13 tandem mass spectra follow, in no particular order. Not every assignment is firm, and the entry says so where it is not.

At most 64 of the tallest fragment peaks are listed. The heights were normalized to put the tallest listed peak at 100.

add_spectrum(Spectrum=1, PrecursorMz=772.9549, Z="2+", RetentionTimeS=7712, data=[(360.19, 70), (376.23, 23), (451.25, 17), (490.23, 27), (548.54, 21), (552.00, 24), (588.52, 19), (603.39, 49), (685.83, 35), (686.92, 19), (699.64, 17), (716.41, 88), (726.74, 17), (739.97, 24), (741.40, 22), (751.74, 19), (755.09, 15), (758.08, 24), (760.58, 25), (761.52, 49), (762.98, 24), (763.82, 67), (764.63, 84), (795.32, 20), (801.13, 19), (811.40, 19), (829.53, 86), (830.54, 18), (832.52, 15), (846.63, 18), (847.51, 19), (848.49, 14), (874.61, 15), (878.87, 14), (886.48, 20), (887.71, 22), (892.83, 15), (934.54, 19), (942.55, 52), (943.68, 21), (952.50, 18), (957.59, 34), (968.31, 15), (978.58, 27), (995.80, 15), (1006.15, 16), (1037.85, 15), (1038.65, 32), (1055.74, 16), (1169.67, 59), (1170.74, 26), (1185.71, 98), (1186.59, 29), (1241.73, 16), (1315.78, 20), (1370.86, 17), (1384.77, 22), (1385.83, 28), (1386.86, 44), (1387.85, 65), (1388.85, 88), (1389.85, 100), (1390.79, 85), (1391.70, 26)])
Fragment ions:
y3 360.19
b1 376.23
b2 490.23
b3 603.39
y6 or b4 716.41
p-H2O++ 763.82
y7 or b5 829.53
y8 942.55
y8 13C 943.68
b6 957.59
y9 1055.74
y10 1169.67
y10 13C 1170.74
b8 1185.71
b8 13C 1186.59
b10 1370.86
Matches:
1. [TMTpro]-ANILLQIDNAR | very strong, 99%
Calculated mass: 1543.9007 Da | Specificity: one end was not made by the enzyme

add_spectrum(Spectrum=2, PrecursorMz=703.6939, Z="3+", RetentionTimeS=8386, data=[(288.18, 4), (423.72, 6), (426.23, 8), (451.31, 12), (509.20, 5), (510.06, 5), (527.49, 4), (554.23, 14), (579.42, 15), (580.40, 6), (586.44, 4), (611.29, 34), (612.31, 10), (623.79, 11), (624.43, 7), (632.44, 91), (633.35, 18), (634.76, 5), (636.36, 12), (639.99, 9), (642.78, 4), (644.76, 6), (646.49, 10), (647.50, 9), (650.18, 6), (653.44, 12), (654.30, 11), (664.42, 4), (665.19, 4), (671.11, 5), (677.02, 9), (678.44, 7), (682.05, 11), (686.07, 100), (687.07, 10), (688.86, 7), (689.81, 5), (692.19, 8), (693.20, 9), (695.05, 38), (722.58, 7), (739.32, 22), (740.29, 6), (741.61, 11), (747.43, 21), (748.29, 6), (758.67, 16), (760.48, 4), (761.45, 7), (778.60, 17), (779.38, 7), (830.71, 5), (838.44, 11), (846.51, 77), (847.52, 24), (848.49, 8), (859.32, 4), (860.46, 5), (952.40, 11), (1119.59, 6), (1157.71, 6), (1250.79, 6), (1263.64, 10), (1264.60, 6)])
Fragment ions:
y4 554.23
b8++ 579.42
y5 611.29
y5 13C 612.31
b3 or y11++ 632.44
b9++ 636.36
b10-H2O++ 677.02
y12++ 682.05
b10++ 686.07
y6 739.32
y6 13C 740.29
b4 747.43
b4 13C 748.29
b12++ 778.60
y7 838.44
b5 846.51
b5 13C 847.52
y8 952.40
b8 1157.71
y11 1263.64
y11 13C 1264.60
Matches:
1. [TMTpro]-VDIDVPDVNVQGPDWH | very strong, 99%
Calculated mass: 2108.0499 Da | Protein: Neuroblast differentiation-associated protein AHNAK (AHNAK, Q09666) | Specificity: one end was not made by the enzyme

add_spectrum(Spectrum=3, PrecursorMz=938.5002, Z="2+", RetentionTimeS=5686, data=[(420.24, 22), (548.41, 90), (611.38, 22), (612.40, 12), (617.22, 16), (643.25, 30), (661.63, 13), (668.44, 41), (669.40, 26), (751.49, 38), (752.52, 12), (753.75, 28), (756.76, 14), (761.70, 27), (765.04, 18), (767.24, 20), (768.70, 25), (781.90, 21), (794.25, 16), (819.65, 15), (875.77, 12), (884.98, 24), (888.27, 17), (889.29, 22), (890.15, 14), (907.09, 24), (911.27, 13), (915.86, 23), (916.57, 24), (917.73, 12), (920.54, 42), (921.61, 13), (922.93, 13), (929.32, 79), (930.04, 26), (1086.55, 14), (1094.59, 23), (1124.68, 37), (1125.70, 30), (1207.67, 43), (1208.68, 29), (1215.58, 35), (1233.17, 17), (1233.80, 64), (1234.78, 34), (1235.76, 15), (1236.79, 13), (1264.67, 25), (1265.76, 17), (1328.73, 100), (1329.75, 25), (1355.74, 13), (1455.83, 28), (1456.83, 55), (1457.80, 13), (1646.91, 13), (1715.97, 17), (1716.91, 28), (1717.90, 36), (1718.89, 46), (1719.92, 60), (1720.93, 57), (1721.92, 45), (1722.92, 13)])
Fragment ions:
b1 420.24
y5 611.38
y6 668.44
b4 751.49
b4 13C 752.52
p-H2O++ 929.32
b8 1094.59
y11 1124.68
y11 13C 1125.70
b9 1207.67
b9 13C 1208.68
b10 1264.67
b10 13C 1265.76
y14 1455.83
Matches:
1. [TMTpro]-DTTEGGTQIGPPEIR isolated at M+1 | moderate, 70%
2. anything else | very weak, 30%

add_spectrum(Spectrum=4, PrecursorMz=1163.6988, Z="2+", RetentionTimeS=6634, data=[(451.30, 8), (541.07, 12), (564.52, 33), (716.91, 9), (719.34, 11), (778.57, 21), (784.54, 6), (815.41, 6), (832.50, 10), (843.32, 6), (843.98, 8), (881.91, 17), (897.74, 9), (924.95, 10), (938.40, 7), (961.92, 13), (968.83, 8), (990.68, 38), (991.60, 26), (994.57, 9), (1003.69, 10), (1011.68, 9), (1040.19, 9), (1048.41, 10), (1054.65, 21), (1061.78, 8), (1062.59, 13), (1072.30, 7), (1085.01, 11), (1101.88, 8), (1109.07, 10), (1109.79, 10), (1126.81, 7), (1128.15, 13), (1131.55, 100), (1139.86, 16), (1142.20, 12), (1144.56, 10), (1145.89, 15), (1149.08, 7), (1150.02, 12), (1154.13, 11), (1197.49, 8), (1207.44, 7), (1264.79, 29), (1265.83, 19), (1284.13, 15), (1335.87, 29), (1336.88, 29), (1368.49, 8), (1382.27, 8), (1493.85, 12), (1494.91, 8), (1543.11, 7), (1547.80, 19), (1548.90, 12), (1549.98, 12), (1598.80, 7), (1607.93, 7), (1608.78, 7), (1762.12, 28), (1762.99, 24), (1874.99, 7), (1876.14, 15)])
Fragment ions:
y1 451.30
y2 564.52
b4 719.34
y4 778.57
b5 832.50
b12++ 938.40
y12++ 961.92
y6 990.68
y6 13C 991.60
y7 1061.78
p-H2O++ 1154.13
b6 1264.79
b6 13C 1265.83
b7 1335.87
b7 13C 1336.88
y8 1493.85
y8 13C 1494.91
b9 1547.80
b9 13C 1548.90
b11 1762.12
b11 13C 1762.99
b12 1874.99
Matches:
1. [TMTpro]-VEGEIK[TMTpro]APDVDIK[TMTpro] isolated at M+1 | very strong, 99%
Calculated mass: 2324.3773 Da | Protein: Neuroblast differentiation-associated protein AHNAK (AHNAK, Q09666)

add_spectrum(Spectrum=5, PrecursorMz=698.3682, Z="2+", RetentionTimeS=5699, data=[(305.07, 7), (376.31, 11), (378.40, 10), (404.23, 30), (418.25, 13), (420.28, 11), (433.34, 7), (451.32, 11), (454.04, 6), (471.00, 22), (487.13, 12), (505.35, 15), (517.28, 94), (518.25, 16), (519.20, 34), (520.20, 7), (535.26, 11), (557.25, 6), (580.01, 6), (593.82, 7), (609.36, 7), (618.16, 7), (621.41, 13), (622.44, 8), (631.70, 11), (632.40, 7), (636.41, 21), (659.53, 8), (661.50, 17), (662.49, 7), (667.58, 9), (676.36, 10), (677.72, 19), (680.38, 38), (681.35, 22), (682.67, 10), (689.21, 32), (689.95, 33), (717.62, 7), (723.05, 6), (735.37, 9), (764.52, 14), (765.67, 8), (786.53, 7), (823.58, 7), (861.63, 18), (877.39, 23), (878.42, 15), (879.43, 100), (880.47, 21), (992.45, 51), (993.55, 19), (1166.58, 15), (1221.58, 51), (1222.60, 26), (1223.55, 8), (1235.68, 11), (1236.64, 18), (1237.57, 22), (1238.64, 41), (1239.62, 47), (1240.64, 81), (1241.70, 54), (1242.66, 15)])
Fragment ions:
a1 376.31
y3 or b1 404.23
b2 505.35
y4 517.28
y4 13C 518.25
y5 632.40
b3 636.41
p-H2O++ 689.21
b4 764.52
b4 13C 765.67
b5 879.43
b5 13C 880.47
y8 992.45
y8 13C 993.55
b8 1221.58
b8 13C 1222.60
Matches:
1. [TMTpro]-VTMQN[Deamidated]LNDR | strong, 90%
Calculated mass: 1394.7149 Da

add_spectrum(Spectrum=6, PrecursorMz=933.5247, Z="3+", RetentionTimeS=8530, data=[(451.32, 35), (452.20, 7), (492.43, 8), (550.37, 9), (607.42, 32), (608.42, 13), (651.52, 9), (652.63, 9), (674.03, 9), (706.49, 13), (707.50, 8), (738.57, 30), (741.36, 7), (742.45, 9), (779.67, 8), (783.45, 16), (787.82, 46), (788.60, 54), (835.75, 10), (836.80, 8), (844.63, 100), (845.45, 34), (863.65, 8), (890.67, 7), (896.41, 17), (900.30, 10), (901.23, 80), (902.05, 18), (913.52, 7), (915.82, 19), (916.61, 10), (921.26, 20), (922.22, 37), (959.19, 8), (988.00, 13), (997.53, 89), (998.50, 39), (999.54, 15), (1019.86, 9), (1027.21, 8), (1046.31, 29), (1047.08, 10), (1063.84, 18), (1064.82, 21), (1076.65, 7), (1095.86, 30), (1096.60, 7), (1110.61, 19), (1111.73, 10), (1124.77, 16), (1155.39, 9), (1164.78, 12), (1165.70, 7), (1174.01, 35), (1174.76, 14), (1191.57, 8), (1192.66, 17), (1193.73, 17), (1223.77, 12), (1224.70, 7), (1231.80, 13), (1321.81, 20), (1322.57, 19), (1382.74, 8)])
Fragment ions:
b3++ 492.43
b6++ 674.03
b7++ 738.57
b9++ 844.63
y8 900.30
b10++ 901.23
y9 997.53
y9 13C 998.50
y10 1110.61
y10 13C 1111.73
b16++ 1191.57
y11 1223.77
y11 13C 1224.70
Matches:
1. [TMTpro]-MK[TMTpro]DSYIEVLLPLGSEPELR isolated at M+1 | very strong, 99%
Calculated mass: 2796.5592 Da | Protein: Acyl-coenzyme A thioesterase 9, mitochondrial (ACOT9, Q9Y305)

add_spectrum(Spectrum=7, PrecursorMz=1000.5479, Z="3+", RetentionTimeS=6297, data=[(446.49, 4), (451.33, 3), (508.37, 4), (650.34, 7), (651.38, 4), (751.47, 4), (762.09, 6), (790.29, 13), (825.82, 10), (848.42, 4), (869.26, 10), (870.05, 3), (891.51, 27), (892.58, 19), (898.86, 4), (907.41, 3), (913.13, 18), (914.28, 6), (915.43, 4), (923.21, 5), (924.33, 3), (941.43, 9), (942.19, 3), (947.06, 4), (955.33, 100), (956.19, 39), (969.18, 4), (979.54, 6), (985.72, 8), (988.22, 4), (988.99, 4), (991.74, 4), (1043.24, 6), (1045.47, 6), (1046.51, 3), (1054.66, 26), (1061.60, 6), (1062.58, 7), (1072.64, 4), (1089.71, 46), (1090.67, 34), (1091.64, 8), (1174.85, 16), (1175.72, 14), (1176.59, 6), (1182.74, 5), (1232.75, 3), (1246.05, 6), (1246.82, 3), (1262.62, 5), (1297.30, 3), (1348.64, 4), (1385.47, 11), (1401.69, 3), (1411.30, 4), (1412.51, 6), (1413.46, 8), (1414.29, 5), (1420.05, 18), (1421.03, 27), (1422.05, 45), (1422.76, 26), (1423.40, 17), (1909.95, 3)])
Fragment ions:
y1 451.33
y2 508.37
b3 650.34
b3 13C 651.38
b4 751.47
y9++ 762.09
y10++ 790.29
y11++ 825.82
y13++ 913.13
b12++ 955.33
y15++ 1043.24
b6 1061.60
y8-H2O 1072.64
b7 1174.85
b7 13C 1175.72
y18++ 1232.75
y19++ 1297.30
b9 1348.64
b10-H2O 1401.69
b10 1420.05
Matches:
1. [TMTpro]-TEDTYFISSAGK[TMTpro]PTPGTQ[Deamidated]GK[TMTpro] isolated at M+1 | strong, 90%
Calculated mass: 2997.6117 Da | Protein: Girdin (CCDC88A, Q3V6T2)

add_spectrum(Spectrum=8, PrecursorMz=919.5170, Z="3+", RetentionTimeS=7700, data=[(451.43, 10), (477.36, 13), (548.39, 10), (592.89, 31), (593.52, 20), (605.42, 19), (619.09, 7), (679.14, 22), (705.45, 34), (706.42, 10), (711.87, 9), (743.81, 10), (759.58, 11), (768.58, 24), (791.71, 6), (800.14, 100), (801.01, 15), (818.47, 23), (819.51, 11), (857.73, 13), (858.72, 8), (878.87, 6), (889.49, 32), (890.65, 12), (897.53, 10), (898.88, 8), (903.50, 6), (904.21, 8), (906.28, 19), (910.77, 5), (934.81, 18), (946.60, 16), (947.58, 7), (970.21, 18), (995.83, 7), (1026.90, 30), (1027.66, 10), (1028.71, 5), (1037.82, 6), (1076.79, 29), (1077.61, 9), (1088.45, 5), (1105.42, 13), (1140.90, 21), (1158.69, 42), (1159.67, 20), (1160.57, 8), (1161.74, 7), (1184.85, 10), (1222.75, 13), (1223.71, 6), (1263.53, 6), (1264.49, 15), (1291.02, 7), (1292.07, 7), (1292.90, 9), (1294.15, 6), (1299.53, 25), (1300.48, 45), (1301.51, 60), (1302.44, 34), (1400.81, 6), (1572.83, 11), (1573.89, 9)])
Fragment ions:
y1 451.43
b2 477.36
y2 548.39
y5++ 592.89
y3 605.42
b4 705.45
b4 13C 706.42
y9++ 800.14
b5 818.47
b5 13C 819.51
y10++ 857.73
b6 889.49
b6 13C 890.65
y11++ 906.28
y12++ 934.81
b7 946.60
b7 13C 947.58
y13++ 970.21
y14++ 1026.90
y4 1037.82
b15++ 1076.79
b16++ 1105.42
y16++ 1140.90
b9 1158.69
b9 13C 1159.67
y5 1184.85
b11 1400.81
b13 1572.83
b13 13C 1573.89
Matches:
1. [TMTpro]-GDLDIAGPN[Deamidated]LEGDFK[TMTpro]GPK[TMTpro] | very strong, 99%
Calculated mass: 2755.5214 Da | Protein: Neuroblast differentiation-associated protein AHNAK (AHNAK, Q09666)

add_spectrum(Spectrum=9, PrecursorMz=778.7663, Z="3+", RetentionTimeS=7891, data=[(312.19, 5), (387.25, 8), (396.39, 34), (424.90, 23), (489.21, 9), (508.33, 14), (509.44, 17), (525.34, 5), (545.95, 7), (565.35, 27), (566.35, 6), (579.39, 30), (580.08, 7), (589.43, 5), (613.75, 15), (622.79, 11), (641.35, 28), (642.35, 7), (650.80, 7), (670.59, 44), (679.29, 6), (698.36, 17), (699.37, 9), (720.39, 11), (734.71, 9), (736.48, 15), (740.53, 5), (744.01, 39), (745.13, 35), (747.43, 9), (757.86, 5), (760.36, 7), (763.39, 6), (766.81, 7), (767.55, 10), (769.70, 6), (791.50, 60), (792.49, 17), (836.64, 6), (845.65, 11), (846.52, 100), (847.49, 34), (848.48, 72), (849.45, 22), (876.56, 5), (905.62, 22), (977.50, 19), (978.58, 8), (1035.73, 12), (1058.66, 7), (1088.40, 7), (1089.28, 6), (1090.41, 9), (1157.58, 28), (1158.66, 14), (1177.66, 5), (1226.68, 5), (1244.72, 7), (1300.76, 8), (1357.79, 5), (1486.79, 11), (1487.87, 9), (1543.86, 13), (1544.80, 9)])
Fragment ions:
y4++ 396.39
y5++ 424.90
y6++ 489.21
y2 508.33
y7++ 545.95
b8++ 579.39
y8++ 589.43
b9-H2O++ 613.75
b9++ 622.79
b10-H2O++ 670.59
b10++ 679.29
b11++ 744.01
b4 747.43
b12-H2O++ 763.39
y4 791.50
y4 13C 792.49
b5 846.52
b5 13C 847.49
y5 848.48
y5 13C 849.45
y6 977.50
y6 13C 978.58
b7 1058.66
b8 1157.58
b8 13C 1158.66
y8 1177.66
b9-H2O 1226.68
b9 1244.72
b10 1357.79
b11 1486.79
b11 13C 1487.87
b12 1543.86
b12 13C 1544.80
Matches:
1. [TMTpro]-VDVEVPDVSLEGPE[Carbamidomethyl]GK[TMTpro] | moderate, 70%
2. anything else | very weak, 30%

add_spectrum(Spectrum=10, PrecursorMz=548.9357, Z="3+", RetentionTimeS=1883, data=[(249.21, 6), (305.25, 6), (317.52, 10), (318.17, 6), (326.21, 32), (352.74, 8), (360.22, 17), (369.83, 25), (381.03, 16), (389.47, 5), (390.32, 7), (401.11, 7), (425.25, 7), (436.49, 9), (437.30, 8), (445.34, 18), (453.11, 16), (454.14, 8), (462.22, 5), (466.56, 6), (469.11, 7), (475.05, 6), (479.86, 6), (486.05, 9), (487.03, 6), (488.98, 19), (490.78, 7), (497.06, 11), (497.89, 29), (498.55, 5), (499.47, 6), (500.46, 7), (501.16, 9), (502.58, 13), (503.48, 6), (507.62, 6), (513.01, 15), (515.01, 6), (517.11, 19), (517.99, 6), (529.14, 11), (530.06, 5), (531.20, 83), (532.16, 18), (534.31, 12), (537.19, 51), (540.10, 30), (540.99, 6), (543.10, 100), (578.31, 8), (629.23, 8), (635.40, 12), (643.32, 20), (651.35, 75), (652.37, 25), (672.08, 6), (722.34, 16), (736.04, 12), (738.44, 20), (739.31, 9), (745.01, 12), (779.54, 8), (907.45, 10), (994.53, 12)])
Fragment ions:
y4++ 249.21
y6++ 326.21
y3 360.22
y7++ 369.83
b7-H2O++ 445.34
y9++ 462.22
b8-H2O++ 488.98
b8++ 497.89
y11++ 534.31
b9-H2O++ or y5-NH3 537.19
p-H2O+++ 543.10
b3 578.31
b4 635.40
b11++ 643.32
y6 651.35
y6 13C 652.37
b12++ 672.08
b5 722.34
b13++ 736.04
y7 738.44
y7 13C 739.31
b6 779.54
b7 907.45
b8 994.53
Matches:
1. [TMTpro]-Q[Deamidated]GSGSGQSPGHGQR | very strong, 98%
Calculated mass: 1643.7936 Da | Protein: Hornerin (HRNR, Q86YZ3)

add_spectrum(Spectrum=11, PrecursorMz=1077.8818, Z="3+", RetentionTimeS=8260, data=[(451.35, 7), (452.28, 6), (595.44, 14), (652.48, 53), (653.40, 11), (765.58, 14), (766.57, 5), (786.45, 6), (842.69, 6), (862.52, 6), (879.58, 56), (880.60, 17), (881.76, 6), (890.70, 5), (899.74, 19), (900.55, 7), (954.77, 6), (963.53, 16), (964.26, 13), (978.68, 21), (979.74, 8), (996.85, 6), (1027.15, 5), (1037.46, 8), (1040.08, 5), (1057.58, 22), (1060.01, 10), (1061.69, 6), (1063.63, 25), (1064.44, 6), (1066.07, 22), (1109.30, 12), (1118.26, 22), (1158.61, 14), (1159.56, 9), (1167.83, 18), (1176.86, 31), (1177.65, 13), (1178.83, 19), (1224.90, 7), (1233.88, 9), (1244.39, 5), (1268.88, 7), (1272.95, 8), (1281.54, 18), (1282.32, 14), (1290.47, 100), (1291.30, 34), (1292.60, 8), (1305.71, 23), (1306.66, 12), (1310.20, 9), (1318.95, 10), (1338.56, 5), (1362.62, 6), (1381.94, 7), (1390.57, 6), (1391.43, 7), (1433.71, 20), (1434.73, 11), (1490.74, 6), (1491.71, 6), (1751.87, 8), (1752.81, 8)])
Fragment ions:
y1 451.35
y3 595.44
y4 652.48
y4 13C 653.40
y5 765.58
y5 13C 766.57
b4 786.45
y14++ 842.69
y6 880.60
y6 13C 881.76
y16-H2O++ 890.70
y16++ 899.74
y18-H2O++ 954.77
y18++ 963.53
y19++ 1037.46
y21++ 1109.30
b10 1158.61
b10 13C 1159.56
b24++ 1233.88
b25++ 1290.47
b11 1305.71
b11 13C 1306.66
b26++ 1318.95
b12 1362.62
b13 1433.71
b13 13C 1434.73
b14 1490.74
b14 13C 1491.71
b17 1751.87
b17 13C 1752.81
Matches:
1. [TMTpro]-FSSC[Carbamidomethyl]GGGGGSFGAGGGFGSRSLVN[Deamidated]LGGSK[TMTpro] isolated at M+1 | moderate, 80%
2. [TMTpro]-FSSC[Carbamidomethyl]GGGGGSFGAGGGFGSRSLVNLGGSK[TMTpro] isolated at M+2 | very weak, 10%
Protein: Keratin, type II cytoskeletal 1 (KRT1, P04264)

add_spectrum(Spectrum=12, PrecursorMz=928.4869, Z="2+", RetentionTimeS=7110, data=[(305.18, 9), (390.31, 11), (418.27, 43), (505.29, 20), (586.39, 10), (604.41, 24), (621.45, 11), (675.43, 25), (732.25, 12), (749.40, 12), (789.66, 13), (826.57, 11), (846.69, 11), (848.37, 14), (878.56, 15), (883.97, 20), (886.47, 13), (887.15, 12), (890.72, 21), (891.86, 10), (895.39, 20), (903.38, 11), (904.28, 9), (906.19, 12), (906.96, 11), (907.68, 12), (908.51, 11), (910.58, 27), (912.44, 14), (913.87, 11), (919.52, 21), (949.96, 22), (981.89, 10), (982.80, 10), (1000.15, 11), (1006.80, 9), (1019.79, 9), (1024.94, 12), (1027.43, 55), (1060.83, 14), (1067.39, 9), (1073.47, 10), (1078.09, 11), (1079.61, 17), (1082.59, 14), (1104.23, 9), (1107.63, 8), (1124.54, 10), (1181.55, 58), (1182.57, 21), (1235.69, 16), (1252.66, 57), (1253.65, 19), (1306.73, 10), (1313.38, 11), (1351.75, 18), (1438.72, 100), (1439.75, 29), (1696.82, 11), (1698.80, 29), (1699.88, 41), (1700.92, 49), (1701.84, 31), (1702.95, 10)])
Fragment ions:
a1 390.31
b1 418.27
b2 505.29
b3-H2O 586.39
b3 604.41
y7 621.45
b4 675.43
y9 749.40
b8 903.38
p-H2O++ 919.52
y13 1067.39
a10 1079.61
b10 1107.63
y14 1124.54
y15 1181.55
y15 13C 1182.57
b12 1235.69
y16 1252.66
y16 13C 1253.65
b13 1306.73
y17 1351.75
y18 1438.72
y18 13C 1439.75
Matches:
1. [TMTpro]-ISVAGGGGGFGAAGGFGGR | very strong, 99%
Calculated mass: 1854.9661 Da | Protein: Keratin, type II cytoskeletal 2 epidermal (KRT2, P35908) | Specificity: one end was not made by the enzyme

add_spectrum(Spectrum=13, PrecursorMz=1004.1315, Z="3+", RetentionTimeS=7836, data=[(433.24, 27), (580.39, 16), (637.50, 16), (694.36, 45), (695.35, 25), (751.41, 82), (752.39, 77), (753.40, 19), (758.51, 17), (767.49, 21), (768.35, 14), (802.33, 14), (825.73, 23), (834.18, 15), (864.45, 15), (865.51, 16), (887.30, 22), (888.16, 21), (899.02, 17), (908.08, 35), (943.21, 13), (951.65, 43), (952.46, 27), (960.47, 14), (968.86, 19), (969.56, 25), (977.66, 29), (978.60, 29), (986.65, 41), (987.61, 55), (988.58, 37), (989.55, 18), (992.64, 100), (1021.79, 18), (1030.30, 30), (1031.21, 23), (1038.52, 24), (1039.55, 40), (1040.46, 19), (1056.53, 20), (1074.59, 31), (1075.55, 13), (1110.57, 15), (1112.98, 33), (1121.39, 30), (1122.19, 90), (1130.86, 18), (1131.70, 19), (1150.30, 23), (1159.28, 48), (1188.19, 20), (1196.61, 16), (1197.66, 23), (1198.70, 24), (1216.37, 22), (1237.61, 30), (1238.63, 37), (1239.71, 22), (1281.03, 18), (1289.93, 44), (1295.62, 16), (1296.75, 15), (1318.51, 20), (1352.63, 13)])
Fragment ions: none made
Matches: unidentified

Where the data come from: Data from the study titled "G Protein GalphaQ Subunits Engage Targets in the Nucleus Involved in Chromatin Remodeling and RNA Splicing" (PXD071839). Sample source (organism): Homo sapiens. Enzyme used for proteolysis: trypsin. Run on Orbitrap Fusion, fragmented with CID. Fragments were measured at unit resolution, so match them within 0.5 m/z.